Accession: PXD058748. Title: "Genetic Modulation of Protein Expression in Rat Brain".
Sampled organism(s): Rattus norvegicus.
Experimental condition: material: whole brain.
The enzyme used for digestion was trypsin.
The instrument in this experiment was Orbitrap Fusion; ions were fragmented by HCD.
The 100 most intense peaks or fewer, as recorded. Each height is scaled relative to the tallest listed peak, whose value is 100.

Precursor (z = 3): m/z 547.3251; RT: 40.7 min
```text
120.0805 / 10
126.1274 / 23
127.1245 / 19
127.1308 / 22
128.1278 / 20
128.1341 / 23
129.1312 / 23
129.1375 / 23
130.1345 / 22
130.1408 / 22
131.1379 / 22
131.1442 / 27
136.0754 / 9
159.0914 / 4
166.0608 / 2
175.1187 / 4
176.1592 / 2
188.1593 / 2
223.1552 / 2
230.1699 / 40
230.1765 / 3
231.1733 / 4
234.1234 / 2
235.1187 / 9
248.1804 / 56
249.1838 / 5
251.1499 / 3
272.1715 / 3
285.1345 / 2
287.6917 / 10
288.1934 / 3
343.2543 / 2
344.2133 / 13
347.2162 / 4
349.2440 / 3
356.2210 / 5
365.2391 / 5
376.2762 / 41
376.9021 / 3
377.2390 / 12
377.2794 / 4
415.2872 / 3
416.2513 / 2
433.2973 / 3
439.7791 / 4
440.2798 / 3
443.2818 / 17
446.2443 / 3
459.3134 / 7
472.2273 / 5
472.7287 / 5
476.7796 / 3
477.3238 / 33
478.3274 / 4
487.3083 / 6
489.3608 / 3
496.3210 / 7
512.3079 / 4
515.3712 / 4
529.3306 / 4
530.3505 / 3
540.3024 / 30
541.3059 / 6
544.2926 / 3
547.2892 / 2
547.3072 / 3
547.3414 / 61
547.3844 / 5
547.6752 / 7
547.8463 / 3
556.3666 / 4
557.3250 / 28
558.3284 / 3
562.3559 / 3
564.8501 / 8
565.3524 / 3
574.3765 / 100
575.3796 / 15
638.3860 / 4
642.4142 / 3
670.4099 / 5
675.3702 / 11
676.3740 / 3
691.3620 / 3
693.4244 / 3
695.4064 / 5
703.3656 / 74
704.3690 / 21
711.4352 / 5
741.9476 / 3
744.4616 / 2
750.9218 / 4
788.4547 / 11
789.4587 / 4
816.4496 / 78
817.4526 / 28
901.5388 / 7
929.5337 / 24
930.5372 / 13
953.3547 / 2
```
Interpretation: [+229.1629]-FYYLIHPTK[+229.1629] (confident, 99%)
Modified residues: a TMT 6/10/11-plex tag on the N-terminus and a TMT 6/10/11-plex tag on K9
Formula: C76[13C]8H124N14[15N]2O17
Precursor mass error: -0.3 ppm
Cleavages seen: 8 of 8
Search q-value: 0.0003
Species: Rattus norvegicus
Precursor neutral mass: 1638.953 Da
Fragment annotation: 376.2762 y1 +K[+229.1629]; 477.3238 y2 +T; 574.3765 y3 +P; 287.6917 y3²⁺; 711.4352 y4 +H; 356.2210 y4²⁺; 377.2390 b1 +[+229.1629]-F; 540.3024 b2 +Y; 703.3656 b3 +Y; 816.4496 b4 +L; 929.5337 b5 +I; 459.3134 y2-H2O; 556.3666 y3-H2O; 693.4244 y4-H2O; 347.2162 y4-H2O²⁺; 349.2440 a1; 512.3079 a2; 675.3702 a3; 788.4547 a4; 901.5388 a5; 223.1552 int IH-CO; 235.1187 int HP; 251.1499 int IH; 120.0805 imm(F); 136.0754 imm(Y); 230.1699 tag ion; 126.1274 reporter ion; 127.1245 reporter ion; 127.1308 reporter ion; 128.1278 reporter ion; 128.1341 reporter ion; 129.1312 reporter ion; 129.1375 reporter ion; 130.1345 reporter ion; 130.1408 reporter ion; 131.1379 reporter ion; 131.1442 reporter ion; 231.1733 tag ion M+1; 288.1934 y3²⁺ M+1; 377.2794 y1 M+1; 478.3274 y2 M+1; 541.3059 b2 M+1; 575.3796 y3 M+1; 676.3740 a3 M+1; 704.3690 b3 M+1; 789.4587 a4 M+1; 817.4526 b4 M+1; 930.5372 b5 M+1